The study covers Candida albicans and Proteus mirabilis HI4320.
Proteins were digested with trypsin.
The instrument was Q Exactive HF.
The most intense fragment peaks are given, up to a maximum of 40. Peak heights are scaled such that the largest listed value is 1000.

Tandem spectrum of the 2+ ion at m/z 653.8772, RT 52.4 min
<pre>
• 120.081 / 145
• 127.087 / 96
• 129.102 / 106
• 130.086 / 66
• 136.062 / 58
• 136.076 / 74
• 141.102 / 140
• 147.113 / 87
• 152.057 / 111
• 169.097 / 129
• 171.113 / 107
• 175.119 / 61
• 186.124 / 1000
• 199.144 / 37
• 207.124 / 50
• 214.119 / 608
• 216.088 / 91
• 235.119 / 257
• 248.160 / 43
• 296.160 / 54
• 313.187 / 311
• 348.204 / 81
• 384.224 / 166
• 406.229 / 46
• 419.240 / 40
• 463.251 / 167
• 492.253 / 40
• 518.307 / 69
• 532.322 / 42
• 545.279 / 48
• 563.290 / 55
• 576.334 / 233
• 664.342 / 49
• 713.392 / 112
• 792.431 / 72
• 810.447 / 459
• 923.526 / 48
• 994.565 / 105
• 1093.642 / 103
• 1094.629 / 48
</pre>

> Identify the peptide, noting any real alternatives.
NVVALPHIGSATK (0.99)

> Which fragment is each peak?
129.102 → y1-H2O
130.086 → y1-NH3
147.113 → y1
171.113 → int VA
186.124 → a2
199.144 → int VV
207.124 → int PH-CO
214.119 → b2
235.119 → int PH
248.160 → y2
296.160 → b3-NH3
313.187 → b3
348.204 → int LPH
384.224 → b4
406.229 → y4
419.240 → int ALPH
463.251 → y5
492.253 → int PHIGS
563.290 → int PHIGSA
576.334 → y6
713.392 → y7
792.431 → y8-H2O
810.447 → y8
923.526 → y9
994.565 → y10
1093.642 → y11